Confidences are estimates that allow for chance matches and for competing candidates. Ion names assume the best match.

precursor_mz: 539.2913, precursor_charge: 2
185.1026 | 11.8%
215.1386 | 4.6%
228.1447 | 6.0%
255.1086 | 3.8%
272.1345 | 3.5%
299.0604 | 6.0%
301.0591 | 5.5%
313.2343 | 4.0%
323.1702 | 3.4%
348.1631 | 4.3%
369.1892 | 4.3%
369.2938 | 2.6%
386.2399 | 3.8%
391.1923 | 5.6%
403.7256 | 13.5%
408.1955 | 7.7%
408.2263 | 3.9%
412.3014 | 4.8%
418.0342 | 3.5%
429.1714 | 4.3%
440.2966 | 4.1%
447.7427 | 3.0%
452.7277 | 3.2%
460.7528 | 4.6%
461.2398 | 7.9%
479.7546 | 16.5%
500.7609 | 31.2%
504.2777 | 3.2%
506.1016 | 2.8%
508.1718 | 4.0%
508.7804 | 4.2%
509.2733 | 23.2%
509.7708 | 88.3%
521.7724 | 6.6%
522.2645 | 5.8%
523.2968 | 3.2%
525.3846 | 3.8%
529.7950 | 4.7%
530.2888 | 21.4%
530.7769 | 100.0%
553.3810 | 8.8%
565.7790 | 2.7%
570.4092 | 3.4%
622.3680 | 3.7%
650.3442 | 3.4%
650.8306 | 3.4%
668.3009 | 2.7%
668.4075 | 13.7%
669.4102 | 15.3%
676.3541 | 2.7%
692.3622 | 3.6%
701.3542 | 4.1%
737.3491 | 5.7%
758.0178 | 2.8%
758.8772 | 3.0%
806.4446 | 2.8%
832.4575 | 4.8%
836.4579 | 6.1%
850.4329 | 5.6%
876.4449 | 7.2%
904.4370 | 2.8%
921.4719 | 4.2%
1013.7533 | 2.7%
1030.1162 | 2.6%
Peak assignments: y6+ at 737.3491 | y7+ at 850.4329 | y8+ at 921.4719 | y8++ at 461.2398 | b2+ at 228.1447 | b4+ at 440.2966 | b5+ at 553.3810 | b6+ at 692.3622 | y2-NH3+ at 272.1345 | y3-NH3+ at 369.1892 | y4-NH3+ at 508.1718 | y8-NH3+ at 904.4370 | y8-NH3++ at 452.7277 | a3+ at 313.2343 | a4+ at 412.3014 | a5+ at 525.3846 | precursor-H2O++ at 530.2888 | precursor-NH3++ at 530.7769
Shortlist:
#1 RALVIDPNR with an aluminium ion in place of three protons (+23.958 Da); the site is not settled (confidence 0.75)

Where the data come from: The specimen is from Thermochaetoides thermophila. Experimental condition: material: purified mitochondrial complex I. The protease here was trypsin. The mass spectrometer used was Orbitrap Fusion Lumos, with HCD as the fragmentation method.